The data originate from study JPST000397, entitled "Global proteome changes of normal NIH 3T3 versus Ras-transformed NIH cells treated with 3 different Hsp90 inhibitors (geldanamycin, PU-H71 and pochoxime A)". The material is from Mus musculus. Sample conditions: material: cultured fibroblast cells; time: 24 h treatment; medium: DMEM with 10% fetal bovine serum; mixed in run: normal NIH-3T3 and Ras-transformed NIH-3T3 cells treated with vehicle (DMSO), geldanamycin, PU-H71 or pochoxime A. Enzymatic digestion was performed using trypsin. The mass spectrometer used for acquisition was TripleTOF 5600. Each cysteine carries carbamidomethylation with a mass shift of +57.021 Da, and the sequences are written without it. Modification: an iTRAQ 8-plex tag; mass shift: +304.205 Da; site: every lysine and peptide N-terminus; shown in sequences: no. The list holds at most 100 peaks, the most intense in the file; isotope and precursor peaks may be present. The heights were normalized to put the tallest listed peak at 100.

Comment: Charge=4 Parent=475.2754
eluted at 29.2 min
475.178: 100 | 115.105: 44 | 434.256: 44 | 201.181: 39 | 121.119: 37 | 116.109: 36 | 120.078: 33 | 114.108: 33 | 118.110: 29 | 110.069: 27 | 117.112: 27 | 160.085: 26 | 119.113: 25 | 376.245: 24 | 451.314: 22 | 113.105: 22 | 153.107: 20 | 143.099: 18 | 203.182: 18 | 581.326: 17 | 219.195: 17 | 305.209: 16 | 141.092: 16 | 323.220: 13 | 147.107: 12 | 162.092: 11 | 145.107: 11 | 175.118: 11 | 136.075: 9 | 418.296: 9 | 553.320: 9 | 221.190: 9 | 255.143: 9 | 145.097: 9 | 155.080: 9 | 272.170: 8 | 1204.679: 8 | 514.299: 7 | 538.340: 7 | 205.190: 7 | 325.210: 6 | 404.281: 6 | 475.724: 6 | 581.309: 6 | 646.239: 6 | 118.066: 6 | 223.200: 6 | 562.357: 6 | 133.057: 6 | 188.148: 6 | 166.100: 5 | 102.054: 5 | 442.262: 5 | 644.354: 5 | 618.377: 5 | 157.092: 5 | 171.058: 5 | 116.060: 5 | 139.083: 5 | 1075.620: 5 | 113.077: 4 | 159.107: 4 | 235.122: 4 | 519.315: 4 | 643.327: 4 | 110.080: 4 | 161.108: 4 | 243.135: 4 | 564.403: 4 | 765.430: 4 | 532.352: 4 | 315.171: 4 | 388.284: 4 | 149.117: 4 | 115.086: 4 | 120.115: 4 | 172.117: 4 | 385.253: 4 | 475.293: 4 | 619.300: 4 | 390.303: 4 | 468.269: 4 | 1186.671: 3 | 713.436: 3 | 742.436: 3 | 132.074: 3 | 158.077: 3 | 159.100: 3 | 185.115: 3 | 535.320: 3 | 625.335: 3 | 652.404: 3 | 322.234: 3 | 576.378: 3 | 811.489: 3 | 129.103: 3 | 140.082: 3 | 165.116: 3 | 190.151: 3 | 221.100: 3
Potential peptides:
1) EFLEKEELPR (confident)
PTMs: only the fixed ones
Monoisotopic mass: 1897.0770 Da
Precursor error: -2.4 ppm
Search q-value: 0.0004
Protein match: Sorting nexin-1 (Snx1, Q9WV80)
Species: Mus musculus
Stretches of unproven order: none
Assigned peaks:
102.054  imm E
113.105  reporter ion
114.108  reporter ion
115.105  reporter ion
116.109  reporter ion
117.112  reporter ion
118.110  reporter ion
119.113  reporter ion
120.115  reporter ion
121.119  reporter ion
175.118  y1
255.143  y2-17
272.170  y2
305.209  cleaved tag
385.253  y3
434.256  b1
514.299  y4
553.320  a2
581.326  b2
625.335  y5-18
643.327  y5
1075.620  y6
1186.671  y7-18
1204.679  y7